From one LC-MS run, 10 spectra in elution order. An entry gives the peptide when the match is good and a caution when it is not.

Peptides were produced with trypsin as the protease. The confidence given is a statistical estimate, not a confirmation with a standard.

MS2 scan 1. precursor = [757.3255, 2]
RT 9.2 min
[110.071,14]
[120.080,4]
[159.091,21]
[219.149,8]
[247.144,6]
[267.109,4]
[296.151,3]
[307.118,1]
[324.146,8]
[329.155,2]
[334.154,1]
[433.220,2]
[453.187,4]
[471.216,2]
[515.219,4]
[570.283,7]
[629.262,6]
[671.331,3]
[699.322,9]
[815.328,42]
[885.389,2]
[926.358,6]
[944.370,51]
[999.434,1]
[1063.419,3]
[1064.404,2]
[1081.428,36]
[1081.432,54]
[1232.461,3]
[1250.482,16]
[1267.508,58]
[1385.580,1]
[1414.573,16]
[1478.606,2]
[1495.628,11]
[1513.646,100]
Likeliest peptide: VFWHEGENGED[-18.0106]GR
Certainty: 80%
Peak assignments:
y3: 329.16
y5: 515.22
y6: 629.26
y8: 815.33
y9: 944.37
y10: 1081.43
y11: 1267.51
y12: 1414.57
b2: 247.14
b3: 433.22
b4: 570.28
b5: 699.32
b7: 885.39
b8: 999.43
y9-H2O: 926.36
y10-H2O: 1063.42
y10-NH3: 1064.40
y11-NH3: 1250.48
a2: 219.15
a5: 671.33
p: 1513.65
int. HE: 267.11
int. WH-CO: 296.15
int. WH: 324.15
int. FW: 334.15
int. WHE: 453.19
int. FWH: 471.22
imm. H: 110.07
imm. F: 120.08
imm. W: 159.09

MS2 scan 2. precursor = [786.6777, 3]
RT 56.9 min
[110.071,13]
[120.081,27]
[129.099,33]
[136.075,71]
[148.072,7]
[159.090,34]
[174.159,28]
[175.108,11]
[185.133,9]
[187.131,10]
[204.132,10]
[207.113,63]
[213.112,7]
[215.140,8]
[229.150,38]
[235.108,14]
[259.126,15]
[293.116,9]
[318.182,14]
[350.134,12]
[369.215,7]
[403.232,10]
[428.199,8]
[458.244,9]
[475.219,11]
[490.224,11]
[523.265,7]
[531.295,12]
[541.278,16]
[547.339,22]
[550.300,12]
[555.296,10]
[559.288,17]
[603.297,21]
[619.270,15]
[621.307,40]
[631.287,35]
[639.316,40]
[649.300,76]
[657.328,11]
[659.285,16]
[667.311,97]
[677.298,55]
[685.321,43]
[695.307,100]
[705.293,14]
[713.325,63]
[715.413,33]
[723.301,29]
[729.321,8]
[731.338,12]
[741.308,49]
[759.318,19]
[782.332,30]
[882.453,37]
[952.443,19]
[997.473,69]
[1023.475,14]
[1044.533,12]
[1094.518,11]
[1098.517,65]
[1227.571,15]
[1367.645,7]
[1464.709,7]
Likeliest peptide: SFDWFNGHSWAAGLYEN[+0.9840]GNGK
Certainty: 70%
Next best: SFDWFNGHSWAAGLYENGN[+0.9840]GK [25%]
Peak assignments under the best match:
y2: 204.13
y3: 318.18
y5: 490.22
y6: 619.27
y7: 782.33
y9: 952.44
y10: 1023.48
y11: 1094.52
y13: 1367.65
b2: 235.11
b3: 350.13
b11-H2O²⁺: 659.29
b13-H2O²⁺: 723.30
a2: 207.11
imm. H: 110.07
imm. F: 120.08
imm. Y: 136.08
imm. W: 159.09

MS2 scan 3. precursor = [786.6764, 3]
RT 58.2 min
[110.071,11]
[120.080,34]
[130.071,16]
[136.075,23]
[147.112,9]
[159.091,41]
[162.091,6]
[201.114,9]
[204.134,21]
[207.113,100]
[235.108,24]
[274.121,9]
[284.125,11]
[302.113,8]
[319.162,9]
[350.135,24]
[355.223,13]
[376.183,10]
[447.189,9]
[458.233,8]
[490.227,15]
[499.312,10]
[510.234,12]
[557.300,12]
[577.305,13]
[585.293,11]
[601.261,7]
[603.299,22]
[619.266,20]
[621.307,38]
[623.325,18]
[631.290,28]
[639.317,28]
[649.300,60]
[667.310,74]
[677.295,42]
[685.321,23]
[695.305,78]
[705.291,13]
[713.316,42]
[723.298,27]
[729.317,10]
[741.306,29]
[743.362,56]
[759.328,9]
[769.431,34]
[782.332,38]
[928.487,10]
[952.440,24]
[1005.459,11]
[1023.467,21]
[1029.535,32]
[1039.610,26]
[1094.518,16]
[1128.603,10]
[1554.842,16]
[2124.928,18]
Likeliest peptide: SFDWFNGHSWAAGLYENGN[+0.9840]GK
Certainty: 98%
Peak assignments:
y1: 147.11
y2: 204.13
y3: 319.16
y4: 376.18
y5: 490.23
y6: 619.27
y7: 782.33
y9: 952.44
y10: 1023.47
y11: 1094.52
b2: 235.11
b3: 350.14
y6-H2O: 601.26
y10-H2O: 1005.46
b13-H2O²⁺: 723.30
a2: 207.11
imm. H: 110.07
imm. F: 120.08
imm. Y: 136.08
imm. W: 159.09

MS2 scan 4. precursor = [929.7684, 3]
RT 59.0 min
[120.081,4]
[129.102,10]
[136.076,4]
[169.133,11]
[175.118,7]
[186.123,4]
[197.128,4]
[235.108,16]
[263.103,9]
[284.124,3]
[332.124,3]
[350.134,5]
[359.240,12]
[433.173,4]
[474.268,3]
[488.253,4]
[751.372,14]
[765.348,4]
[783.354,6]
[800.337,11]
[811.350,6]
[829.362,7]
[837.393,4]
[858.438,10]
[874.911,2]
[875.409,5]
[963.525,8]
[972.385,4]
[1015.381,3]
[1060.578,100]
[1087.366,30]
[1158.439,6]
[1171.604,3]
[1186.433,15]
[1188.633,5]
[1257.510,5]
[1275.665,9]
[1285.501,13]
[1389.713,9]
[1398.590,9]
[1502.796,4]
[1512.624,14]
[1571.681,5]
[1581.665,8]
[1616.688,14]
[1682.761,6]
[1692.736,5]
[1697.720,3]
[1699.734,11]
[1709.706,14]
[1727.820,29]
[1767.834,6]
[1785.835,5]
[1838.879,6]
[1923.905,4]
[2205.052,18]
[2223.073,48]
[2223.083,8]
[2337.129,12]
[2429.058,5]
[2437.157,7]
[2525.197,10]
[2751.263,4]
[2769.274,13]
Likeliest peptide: DFSTNPNSADVVLNSQPVLNYDALR plus a calcium ion in place of two protons (+37.947 Da), site not determined
Certainty: 90%
Peak assignments:
y1: 175.12
y3: 359.24
y4: 474.27
y6: 751.37
y8: 963.53
y9: 1060.58
y10: 1188.63
y11: 1275.67
y12: 1389.71
y13: 1502.80
y20: 2223.07
y21: 2337.13
y23: 2525.20
b2: 263.10
b3: 350.13
b10: 1087.37
b11: 1186.43
b12: 1285.50
b13: 1398.59
b14: 1512.62
b22: 2429.06
y10-NH3: 1171.60
y20-H2O: 2205.05
b3-H2O: 332.12
b4-H2O: 433.17
b16-H2O: 1709.71
a2: 235.11
a11: 1158.44
a12: 1257.51
int. PV-CO: 169.13
int. PV: 197.13
imm. F: 120.08
imm. Y: 136.08

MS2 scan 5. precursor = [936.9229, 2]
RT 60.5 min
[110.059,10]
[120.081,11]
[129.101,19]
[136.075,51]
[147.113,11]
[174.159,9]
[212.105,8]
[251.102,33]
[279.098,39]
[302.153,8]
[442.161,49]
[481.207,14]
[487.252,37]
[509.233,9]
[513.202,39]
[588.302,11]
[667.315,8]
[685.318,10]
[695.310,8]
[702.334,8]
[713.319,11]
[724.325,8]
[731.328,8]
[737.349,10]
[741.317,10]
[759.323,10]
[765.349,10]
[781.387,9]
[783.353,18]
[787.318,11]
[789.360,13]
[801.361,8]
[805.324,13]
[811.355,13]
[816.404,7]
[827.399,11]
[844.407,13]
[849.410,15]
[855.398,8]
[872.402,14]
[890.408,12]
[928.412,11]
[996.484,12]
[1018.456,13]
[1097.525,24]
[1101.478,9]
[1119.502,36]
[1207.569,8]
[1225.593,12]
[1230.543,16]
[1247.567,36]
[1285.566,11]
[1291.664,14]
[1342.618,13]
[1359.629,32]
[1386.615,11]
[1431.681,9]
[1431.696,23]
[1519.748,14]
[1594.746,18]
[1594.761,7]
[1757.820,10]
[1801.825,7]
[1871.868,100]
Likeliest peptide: unassigned

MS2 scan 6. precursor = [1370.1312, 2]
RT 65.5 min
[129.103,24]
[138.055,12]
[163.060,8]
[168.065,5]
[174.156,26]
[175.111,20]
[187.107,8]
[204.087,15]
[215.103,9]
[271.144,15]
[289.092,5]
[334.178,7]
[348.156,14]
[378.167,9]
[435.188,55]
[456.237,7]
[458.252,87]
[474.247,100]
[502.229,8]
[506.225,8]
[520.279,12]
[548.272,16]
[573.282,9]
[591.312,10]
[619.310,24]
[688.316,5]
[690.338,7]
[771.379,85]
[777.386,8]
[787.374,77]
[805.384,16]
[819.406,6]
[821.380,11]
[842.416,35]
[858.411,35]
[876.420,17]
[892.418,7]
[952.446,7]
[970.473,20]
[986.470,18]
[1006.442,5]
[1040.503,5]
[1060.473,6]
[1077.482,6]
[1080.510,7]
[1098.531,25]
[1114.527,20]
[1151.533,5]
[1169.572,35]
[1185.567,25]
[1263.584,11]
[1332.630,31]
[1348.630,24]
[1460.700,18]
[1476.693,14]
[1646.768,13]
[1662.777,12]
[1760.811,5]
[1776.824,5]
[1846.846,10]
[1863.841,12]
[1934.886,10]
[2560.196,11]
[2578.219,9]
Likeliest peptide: not identified

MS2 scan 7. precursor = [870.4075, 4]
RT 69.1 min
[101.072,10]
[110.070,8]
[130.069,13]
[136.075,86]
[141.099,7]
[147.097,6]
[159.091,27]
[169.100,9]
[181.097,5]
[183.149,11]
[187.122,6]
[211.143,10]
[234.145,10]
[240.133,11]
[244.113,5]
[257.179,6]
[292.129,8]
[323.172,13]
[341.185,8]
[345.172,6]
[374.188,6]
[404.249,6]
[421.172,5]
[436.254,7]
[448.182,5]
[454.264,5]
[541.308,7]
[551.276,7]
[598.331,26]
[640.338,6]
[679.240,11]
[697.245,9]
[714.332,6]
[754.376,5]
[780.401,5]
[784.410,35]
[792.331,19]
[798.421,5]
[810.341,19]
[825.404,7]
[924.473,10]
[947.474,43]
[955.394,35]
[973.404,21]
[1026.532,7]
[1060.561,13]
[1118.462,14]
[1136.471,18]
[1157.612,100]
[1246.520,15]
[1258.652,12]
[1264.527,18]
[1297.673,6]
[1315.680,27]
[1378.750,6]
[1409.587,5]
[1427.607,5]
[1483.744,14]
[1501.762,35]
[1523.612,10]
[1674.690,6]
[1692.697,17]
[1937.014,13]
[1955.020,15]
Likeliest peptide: EEDWHLYYQYN[-17.0265]PAATIWGTPLYWGHAVSK
Certainty: 70%
Peak assignments:
y2: 234.15
y4: 404.25
y5: 541.31
y6: 598.33
y7: 784.41
y8: 947.47
y9: 1060.56
y10: 1157.61
y11: 1258.65
y12: 1315.68
y13: 1501.76
y18: 1955.02
b6: 810.34
b7: 973.40
b8: 1136.47
b9: 1264.53
b13: 1692.70
y12-H2O: 1297.67
y13-H2O: 1483.74
y18-H2O: 1937.01
b5-H2O: 679.24
b6-H2O: 792.33
b7-H2O: 955.39
b8-H2O: 1118.46
b9-H2O: 1246.52
b10-H2O: 1409.59
b13-H2O: 1674.69
int. PL-CO: 183.15
int. PL: 211.14
int. PAA: 240.13
int. YQ: 292.13
int. PAAT: 341.19
int. PAATI: 454.26
imm. Q: 101.07
imm. H: 110.07
imm. Y: 136.08
imm. W: 159.09

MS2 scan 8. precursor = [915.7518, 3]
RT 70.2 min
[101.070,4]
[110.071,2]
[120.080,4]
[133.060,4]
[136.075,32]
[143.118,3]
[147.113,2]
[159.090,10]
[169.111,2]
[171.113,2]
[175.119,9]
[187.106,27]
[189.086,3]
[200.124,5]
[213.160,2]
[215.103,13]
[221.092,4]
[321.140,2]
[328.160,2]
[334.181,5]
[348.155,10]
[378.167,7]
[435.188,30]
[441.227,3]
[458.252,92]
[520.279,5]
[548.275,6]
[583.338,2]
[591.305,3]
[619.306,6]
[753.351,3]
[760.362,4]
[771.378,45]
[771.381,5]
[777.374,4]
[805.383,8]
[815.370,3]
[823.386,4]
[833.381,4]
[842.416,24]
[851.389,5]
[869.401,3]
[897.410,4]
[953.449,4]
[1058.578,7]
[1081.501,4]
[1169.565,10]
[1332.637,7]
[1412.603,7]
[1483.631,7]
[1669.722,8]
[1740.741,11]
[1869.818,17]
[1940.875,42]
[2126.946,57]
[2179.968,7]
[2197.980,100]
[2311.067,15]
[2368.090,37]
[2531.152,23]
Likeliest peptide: unknown

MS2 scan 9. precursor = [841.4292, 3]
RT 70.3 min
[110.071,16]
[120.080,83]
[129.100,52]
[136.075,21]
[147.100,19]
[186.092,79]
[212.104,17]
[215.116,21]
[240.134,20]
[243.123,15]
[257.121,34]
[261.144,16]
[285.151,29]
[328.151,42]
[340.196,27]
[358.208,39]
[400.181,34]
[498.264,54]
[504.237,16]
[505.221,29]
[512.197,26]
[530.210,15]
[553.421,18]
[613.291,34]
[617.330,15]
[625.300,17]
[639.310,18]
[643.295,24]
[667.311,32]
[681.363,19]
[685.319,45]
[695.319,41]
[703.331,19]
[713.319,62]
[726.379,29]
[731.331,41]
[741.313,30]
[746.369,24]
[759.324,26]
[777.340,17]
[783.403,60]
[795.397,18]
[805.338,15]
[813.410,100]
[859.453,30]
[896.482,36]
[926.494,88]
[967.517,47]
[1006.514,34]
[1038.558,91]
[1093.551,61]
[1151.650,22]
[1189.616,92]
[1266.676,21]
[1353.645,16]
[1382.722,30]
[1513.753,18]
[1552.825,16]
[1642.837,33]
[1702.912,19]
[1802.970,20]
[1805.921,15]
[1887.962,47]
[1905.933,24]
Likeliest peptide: ANVDVTNQQAVDDLLLSLDGT[-18.0106]PNK
Certainty: 40%
Peak assignments:
y3: 358.21
y5: 498.26
y6: 613.29
y7: 726.38
y8: 813.41
y9: 926.49
y13: 1382.72
y15: 1552.83
b3: 285.15
b4: 400.18
y1-H2O: 129.10
y3-H2O: 340.20
y8-H2O: 795.40
y18-NH3: 1905.93

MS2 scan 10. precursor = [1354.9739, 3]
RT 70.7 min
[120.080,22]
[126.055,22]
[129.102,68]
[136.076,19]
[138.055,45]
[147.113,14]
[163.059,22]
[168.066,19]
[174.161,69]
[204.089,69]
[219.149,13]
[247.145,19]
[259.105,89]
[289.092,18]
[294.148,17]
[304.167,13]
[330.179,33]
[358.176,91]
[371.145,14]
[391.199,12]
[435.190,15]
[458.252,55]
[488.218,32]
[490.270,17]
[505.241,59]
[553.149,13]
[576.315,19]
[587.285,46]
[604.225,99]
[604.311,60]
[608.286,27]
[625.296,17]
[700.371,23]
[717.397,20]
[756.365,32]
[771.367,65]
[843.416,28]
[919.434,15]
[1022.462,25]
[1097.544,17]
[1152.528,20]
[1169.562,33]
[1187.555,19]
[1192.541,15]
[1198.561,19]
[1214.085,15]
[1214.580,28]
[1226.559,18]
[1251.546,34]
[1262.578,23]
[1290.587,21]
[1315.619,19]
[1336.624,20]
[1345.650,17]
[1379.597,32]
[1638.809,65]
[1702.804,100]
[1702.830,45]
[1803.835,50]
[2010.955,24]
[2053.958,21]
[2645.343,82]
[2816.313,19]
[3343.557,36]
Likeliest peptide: NSGVFVIGDLQDNLYSGEVSYTPLLQNDNHYWQM[+15.9949]K with an M+2 precursor
Certainty: 85%
Peak assignments:
y1: 147.11
y2: 294.15
y4: 608.29
y7: 1022.46
y9: 1251.55
y10: 1379.60
y13: 1702.80
y14: 1803.84
y16: 2053.96
y23: 2816.31
b3: 259.11
b4: 358.18
b5: 505.24
b6: 604.31
b7: 717.40
y1-H2O: 129.10
y13-CH4SO: 1638.81
b5-NH3: 488.22
b6-NH3: 587.29
b7-NH3: 700.37
a4: 330.18
a6: 576.32
int. GVF: 304.17
int. NLY: 391.20
imm. F: 120.08
imm. Y: 136.08